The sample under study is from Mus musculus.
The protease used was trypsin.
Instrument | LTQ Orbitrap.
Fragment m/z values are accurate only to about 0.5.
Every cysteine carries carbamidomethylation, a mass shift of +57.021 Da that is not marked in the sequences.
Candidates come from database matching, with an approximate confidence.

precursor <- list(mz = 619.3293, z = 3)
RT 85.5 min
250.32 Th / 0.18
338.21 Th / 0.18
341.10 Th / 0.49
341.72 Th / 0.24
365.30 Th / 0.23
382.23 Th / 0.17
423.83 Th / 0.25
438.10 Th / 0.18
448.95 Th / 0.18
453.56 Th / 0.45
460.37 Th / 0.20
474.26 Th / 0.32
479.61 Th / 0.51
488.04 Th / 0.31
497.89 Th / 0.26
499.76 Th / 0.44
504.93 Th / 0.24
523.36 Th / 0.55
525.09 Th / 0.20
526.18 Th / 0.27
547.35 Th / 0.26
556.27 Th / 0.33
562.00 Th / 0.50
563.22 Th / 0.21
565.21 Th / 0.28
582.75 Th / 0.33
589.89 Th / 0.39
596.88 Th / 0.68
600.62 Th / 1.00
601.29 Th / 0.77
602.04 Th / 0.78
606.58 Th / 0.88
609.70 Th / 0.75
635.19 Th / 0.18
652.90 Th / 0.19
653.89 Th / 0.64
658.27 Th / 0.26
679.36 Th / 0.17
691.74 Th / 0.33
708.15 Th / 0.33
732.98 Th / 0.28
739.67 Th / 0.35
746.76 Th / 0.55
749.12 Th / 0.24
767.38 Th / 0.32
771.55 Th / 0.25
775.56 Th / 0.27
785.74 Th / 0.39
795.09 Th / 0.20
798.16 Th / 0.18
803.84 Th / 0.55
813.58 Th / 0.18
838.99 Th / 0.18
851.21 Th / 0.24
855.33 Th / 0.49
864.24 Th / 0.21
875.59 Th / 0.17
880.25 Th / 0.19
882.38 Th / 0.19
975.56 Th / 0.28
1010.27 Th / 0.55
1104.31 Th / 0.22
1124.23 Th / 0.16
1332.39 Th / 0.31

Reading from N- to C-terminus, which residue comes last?
K, that is, lysine.

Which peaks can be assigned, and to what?
y(3) = 365.30, y(4) = 525.09, y(5) = 653.89, y(6) = 767.38, y(8) = 1010.27, y(9) 2+ = 562.00, b(8) 2+ = 423.83, b(9) = 975.56, b(11) 2+ = 602.04, b(13) 2+ = 746.76, b(14) 2+ = 803.84, y(6)-H2O = 749.12, y(7)-NH3 = 864.24

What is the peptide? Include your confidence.
- AHLLAQVIENLECDPK[+6.0201] - confident

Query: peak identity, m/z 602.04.
m/z: 602.04 | Ion: b(11) 2+ | Description: the first 11 residues (AHLLAQVIENL), charge 2+

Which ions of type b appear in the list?
b8, b9, b11, b13 and b14.

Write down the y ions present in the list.
y3, y4, y5, y6, y8 and y9.

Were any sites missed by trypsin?
None.